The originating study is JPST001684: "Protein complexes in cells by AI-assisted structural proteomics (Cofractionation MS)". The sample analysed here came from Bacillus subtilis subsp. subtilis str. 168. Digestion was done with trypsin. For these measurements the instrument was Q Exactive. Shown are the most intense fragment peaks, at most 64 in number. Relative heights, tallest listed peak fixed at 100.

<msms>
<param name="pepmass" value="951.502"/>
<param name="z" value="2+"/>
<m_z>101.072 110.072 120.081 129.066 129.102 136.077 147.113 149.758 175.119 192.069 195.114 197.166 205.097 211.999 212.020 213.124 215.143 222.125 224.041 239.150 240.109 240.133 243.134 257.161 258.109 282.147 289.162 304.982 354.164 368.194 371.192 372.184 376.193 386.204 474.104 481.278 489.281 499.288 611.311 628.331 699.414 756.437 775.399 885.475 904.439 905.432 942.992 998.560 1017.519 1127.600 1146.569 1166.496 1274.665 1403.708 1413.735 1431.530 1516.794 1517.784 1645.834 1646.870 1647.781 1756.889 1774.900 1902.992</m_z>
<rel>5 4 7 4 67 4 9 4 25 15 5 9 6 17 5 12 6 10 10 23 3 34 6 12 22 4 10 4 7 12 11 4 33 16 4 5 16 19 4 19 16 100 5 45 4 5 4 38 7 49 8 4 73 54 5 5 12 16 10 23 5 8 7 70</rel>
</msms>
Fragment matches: y(1) = 175.119 | y(2) = 289.162 | y(3) = 376.193 | y(4) = 489.281 | y(6) = 699.414 | y(7) = 756.437 | y(8) = 885.475 | y(9) = 998.560 | y(10) = 1127.600 | y(11) = 1274.665 | y(12) = 1403.708 | y(13) = 1516.794 | y(14) = 1645.834 | b(2) = 257.161 | b(3) = 386.204 | b(4) = 499.288 | b(5) = 628.331 | b(6) = 775.399 | b(7) = 904.439 | b(8) = 1017.519 | b(9) = 1146.569 | b(12) = 1413.735 | y(15)-NH3 = 1756.889 | b(2)-H2O = 239.150 | b(2)-NH3 = 240.133 | b(3)-H2O = 368.194 | b(4)-H2O = 481.278 | b(5)-NH3 = 611.311 | p-NH3^2+ = 942.992 | int EL = 243.134 | int QE = 258.109 | int QEL = 371.192 | Imm-Q = 101.072 | Imm-F = 120.081
Best candidate: KQELEFELEGPIISNR (firm, 99%)
Modifications: none
Matched intensity: 67%
Cleavages seen: 13 of 15
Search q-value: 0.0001
Order taken from the database: K1-Q2, P11-I12